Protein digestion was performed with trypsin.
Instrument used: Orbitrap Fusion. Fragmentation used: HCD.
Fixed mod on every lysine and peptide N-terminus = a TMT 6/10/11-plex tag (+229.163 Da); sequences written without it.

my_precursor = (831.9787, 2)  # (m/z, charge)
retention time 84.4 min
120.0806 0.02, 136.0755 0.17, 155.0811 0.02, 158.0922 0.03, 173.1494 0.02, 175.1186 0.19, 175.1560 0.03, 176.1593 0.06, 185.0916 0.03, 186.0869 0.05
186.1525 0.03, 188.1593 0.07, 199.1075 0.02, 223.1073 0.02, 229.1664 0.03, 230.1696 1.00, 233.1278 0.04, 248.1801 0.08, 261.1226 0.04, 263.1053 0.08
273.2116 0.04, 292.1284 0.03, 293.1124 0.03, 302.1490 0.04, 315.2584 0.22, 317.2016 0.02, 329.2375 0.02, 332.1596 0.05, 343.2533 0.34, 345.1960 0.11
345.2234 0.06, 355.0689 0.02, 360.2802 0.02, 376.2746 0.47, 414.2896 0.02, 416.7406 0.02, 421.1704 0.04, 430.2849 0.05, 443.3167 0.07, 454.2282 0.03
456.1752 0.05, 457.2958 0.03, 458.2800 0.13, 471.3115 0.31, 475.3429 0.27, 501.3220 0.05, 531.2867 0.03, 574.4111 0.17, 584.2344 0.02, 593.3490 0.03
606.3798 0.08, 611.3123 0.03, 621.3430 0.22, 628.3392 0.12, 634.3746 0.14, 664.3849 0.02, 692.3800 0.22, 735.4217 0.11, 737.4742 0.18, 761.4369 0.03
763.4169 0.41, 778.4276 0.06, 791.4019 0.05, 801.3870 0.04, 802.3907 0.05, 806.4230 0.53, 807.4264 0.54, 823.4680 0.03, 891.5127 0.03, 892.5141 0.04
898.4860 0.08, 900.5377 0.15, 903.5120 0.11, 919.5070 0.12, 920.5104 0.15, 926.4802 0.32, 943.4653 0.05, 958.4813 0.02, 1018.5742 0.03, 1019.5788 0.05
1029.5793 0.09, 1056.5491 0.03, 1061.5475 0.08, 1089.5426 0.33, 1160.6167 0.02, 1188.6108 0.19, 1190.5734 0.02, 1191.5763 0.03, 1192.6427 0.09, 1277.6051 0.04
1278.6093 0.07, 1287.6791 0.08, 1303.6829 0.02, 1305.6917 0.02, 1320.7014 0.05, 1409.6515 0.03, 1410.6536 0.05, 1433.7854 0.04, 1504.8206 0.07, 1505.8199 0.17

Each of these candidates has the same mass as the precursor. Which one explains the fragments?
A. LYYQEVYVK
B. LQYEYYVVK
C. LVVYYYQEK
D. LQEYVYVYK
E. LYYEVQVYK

B, peptide LQYEYYVVK. Matched b and y ions stand at 8 for A, 16 for B, 5 for C, 8 for D and 4 for E.

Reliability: near certain, 99%
Peaks accounted for: 136.0755 (imm(Y)), 230.1696 (intact tag), 292.1284 (internal QY), 293.1124 (internal YE), 315.2584 (a1), 343.2533 (b1), 376.2746 (y1), 421.1704 (internal QYE), 443.3167 (a2), 456.1752 (internal YEY), 471.3115 (b2), 475.3429 (y2), 574.4111 (y3), 584.2344 (internal QYEY), 606.3798 (a3), 634.3746 (b3), 735.4217 (a4), 737.4742 (y4), 763.4169 (b4), 823.4680 (precursor-NH3^2+), 898.4860 (a5), 900.5377 (y5), 926.4802 (b5), 1029.5793 (y6), 1061.5475 (a6), 1089.5426 (b6), 1160.6167 (a7), 1188.6108 (b7), 1192.6427 (y7), 1287.6791 (b8), 1303.6829 (y8-NH3), 1320.7014 (y8)